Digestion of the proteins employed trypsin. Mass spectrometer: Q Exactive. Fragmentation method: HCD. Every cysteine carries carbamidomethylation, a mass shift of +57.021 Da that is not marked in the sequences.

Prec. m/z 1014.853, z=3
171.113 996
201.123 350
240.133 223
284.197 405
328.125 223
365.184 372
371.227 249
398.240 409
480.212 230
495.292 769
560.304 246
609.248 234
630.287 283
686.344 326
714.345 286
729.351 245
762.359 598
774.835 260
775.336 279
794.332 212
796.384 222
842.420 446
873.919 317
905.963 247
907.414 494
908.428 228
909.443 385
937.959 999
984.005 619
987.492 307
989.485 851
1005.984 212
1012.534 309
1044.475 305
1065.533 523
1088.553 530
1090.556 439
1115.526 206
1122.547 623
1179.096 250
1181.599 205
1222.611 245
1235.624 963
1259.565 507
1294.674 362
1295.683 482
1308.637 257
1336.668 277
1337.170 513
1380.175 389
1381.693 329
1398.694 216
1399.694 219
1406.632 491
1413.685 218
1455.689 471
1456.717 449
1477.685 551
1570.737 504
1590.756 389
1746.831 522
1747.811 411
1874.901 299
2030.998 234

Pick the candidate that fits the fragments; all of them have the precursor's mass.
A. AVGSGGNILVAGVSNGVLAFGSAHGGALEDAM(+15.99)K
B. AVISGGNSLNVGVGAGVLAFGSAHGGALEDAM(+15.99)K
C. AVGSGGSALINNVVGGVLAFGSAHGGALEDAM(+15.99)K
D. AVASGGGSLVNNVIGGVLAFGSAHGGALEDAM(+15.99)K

AVISGGNSLNVGVGAGVLAFGSAHGGALEDAM(+15.99)K, labeled B.

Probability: 0.99
Explained peaks: 365.18 y3, 480.21 y4, 609.25 y5, 907.41 y9, 1044.48 y10, 1115.53 y11, 1259.57 y13, 630.29 y13++, 1406.63 y14, 1477.69 y15, 1590.76 y16, 1746.83 y18, 873.92 y18++, 909.44 y19++, 1874.90 y20, 937.96 y20++, 987.49 y21++, 2031.00 y22, 1065.53 y23++, 1122.55 y24++, 1179.10 y25++, 1222.61 y26++, 1336.67 y29++, 1380.18 y30++, 171.11 b2, 284.20 b3, 371.23 b4, 686.34 b8, 1012.53 b11, 1090.56 y24-CH4SO++, 1088.55 b25-NH3++, 201.12 internal IS, 1337.17 y29++ 13C